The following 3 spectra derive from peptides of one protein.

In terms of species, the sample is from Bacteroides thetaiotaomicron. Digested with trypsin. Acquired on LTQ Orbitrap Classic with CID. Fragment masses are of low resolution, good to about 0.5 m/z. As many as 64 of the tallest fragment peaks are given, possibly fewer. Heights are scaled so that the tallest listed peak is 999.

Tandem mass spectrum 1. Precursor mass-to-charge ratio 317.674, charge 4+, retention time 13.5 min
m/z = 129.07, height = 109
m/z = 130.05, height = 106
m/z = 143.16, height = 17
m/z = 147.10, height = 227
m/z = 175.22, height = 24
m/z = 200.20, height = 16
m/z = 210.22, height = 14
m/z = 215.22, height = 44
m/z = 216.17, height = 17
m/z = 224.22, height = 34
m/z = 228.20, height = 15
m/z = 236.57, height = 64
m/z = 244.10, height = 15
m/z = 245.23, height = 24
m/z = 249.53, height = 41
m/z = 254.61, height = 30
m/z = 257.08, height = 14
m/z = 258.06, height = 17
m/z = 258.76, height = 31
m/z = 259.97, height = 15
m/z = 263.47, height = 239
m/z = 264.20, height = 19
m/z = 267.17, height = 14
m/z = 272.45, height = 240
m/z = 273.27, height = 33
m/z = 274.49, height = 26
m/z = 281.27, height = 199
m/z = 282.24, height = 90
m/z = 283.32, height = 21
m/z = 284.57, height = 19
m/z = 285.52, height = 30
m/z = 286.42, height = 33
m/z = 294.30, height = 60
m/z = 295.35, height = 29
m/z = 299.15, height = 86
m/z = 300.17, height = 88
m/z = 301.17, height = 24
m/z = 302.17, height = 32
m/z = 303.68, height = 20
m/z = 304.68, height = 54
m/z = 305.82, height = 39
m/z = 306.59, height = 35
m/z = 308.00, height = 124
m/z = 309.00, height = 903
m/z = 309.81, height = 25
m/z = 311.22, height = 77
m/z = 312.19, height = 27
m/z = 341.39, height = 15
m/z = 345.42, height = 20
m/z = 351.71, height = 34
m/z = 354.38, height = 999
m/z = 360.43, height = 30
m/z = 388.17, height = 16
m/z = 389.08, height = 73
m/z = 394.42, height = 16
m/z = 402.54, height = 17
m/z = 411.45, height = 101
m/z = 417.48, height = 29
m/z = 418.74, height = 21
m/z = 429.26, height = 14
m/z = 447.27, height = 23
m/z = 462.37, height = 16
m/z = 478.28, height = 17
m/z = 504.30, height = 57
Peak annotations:
147.10  y1
354.38  y6++
411.45  y7++
447.27  b5
281.27  b6++
129.07  y1-H2O
Putative IDs:
  SKGSSNPHNLVK (near certain, 99%)

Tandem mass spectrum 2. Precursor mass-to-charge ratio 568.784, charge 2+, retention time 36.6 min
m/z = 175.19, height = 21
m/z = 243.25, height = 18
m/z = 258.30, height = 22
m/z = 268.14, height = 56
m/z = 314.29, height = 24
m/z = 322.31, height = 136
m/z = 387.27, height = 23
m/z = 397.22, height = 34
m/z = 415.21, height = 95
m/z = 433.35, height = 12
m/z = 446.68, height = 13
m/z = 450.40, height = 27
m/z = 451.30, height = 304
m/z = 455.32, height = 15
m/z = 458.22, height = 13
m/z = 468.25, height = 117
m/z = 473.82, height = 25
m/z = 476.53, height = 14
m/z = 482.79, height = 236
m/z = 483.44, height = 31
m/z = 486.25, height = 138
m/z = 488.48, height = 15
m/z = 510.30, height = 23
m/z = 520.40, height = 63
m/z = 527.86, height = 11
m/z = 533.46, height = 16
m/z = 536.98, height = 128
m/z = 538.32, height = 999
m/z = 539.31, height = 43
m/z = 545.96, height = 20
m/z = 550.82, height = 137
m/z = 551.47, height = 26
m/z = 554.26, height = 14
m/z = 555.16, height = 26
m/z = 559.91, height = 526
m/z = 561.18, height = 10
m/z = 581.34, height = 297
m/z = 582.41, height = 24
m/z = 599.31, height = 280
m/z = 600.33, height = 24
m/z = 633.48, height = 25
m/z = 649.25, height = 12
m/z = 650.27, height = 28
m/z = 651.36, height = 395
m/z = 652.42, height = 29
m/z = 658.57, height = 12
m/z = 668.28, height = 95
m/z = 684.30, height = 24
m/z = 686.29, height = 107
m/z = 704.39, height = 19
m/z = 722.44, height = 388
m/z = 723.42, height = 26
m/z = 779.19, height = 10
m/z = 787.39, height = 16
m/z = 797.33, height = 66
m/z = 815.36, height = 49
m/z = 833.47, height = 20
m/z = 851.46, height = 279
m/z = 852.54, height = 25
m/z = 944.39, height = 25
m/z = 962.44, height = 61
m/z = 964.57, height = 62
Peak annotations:
175.19  y1
322.31  y2
451.30  y3
538.32  y4
651.36  y5
722.44  y6
851.46  y7
964.57  y8
482.79  y8++
415.21  b4
486.25  b5
599.31  b6
686.29  b7
815.36  b8
962.44  b9
520.40  y4-H2O
633.48  y5-H2O
268.14  b3-H2O
397.22  b4-H2O
468.25  b5-H2O
581.34  b6-H2O
668.28  b7-H2O
797.33  b8-H2O
944.39  b9-H2O
258.30  a3
387.27  a4
559.91  precursor-H2O++
539.31  y4 isotope
582.41  b6-H2O isotope
600.33  b6 isotope
652.42  y5 isotope
723.42  y6 isotope
852.54  y7 isotope
Putative IDs:
  ATIEALSEM(ox)R (near certain, 99%)

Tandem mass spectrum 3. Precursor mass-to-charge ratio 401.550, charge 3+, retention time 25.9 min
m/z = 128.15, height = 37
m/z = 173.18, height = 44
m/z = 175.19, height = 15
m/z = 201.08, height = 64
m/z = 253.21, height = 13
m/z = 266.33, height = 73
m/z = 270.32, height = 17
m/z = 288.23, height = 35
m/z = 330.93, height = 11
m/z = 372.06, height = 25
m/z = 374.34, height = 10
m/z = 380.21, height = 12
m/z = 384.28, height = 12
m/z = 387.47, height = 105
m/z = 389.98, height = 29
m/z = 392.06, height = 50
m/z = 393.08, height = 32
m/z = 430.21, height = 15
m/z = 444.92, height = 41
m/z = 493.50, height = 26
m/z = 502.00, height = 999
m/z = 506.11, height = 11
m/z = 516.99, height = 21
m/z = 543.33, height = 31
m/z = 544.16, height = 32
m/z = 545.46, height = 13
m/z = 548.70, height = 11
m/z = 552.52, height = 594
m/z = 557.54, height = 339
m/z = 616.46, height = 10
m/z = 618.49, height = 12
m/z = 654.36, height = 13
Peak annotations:
266.33  y4++
387.47  y6++
444.92  y7++
502.00  y8++
552.52  y9++
201.08  b2
543.33  b5
173.18  a2
Putative IDs:
  VTNDIELKDR (near certain, 99%)

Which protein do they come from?
Small ribosomal subunit protein uS5 (rpsE, Q8A493).

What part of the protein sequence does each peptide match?
VTNDIELKDR (10-19), SKGSSNPHNLVK (132-143), ATIEALSEMR (144-153).

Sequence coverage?
Covered: 32 of 172 residues = 19%.